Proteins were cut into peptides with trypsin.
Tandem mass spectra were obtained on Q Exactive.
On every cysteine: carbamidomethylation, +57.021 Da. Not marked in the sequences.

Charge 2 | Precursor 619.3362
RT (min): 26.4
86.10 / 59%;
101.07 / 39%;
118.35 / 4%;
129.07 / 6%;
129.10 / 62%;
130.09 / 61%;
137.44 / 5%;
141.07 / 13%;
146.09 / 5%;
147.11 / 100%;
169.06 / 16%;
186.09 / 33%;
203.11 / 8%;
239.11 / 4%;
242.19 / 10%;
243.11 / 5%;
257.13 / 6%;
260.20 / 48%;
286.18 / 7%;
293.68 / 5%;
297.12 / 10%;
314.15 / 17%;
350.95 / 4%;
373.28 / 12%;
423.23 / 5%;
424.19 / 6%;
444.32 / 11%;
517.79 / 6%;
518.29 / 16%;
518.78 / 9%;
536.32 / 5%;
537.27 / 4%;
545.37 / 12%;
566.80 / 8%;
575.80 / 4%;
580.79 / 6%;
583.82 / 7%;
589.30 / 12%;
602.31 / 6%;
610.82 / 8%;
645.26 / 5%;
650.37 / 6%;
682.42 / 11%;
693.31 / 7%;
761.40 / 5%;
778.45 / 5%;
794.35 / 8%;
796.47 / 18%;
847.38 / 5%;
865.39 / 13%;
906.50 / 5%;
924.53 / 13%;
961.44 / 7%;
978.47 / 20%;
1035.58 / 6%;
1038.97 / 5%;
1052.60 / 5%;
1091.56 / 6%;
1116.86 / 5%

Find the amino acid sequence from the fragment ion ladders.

Given a precursor m/z of 619.3362 and a charge of 2+, the neutral mass equals 1236.658 Da.

y ladder, starting at 19.018 for water plus a proton, read from the C-terminus:
y1 147.11: +128.09 = K
y2 260.20: +113.09 = L/I
y3 373.28: +113.08 = L/I
y4 444.32: +71.04 = A
y5 545.37: +101.05 = T
y6 682.42: +137.05 = H
y7 796.47: +114.05 = N
y8 924.53: +128.06 = Q
The gap from the last y ion to the whole peptide (MH+) is 313.14, which corresponds to residues not identified by this step

b ions in order from the N-terminus, measured from a proton (1.007):
b2 186.09: +185.08 = a gap that could be A + N, or G + Q
b3 314.15: +128.06 = Q
b? 693.31: +379.16 = residues not identified by this step
b? 794.35: +101.04 = T
b? 865.39: +71.04 = A
b? 978.47: +113.08 = L/I
b? 1091.56: +113.09 = L/I
Step from the final b ion to the whole peptide (MH+ - H2O): 128.09 = K

The steps fix [gap 185.08]QQNHTALLK, where a mass stands for residues that they leave open. Leu and Ile weigh the same, so both are written L.

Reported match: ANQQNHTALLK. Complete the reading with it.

185.08 = AN (calculated 185.080)
Total: 1236.657 Da calculated, 1236.658 Da from the precursor.

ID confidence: 0.99
Fragment ions: 86.10: imm(L/I) | 101.07: imm(Q) | 129.10: y1-H2O | 130.09: y1-NH3 | 147.11: y1 | 169.06: b2-NH3 | 186.09: b2 | 239.11: internal HT | 242.19: y2-H2O | 243.11: internal NQ | 257.13: internal QQ | 260.20: y2 | 286.18: internal TAL | 297.12: b3-NH3 | 314.15: b3 | 373.28: y3 | 423.23: internal HTAL | 424.19: b4-H2O | 444.32: y4 | 517.79: y9-H2O^2 | 518.29: y9-NH3^2 | 537.27: b10-H2O^2 | 545.37: y5 | 583.82: y10^2 | 610.82: prec-NH3^2 | 682.42: y6 | 693.31: b6 | 794.35: b7 | 796.47: y7 | 847.38: b8-H2O | 865.39: b8 | 924.53: y8 | 961.44: b9-NH3 | 978.47: b9 | 1091.56: b10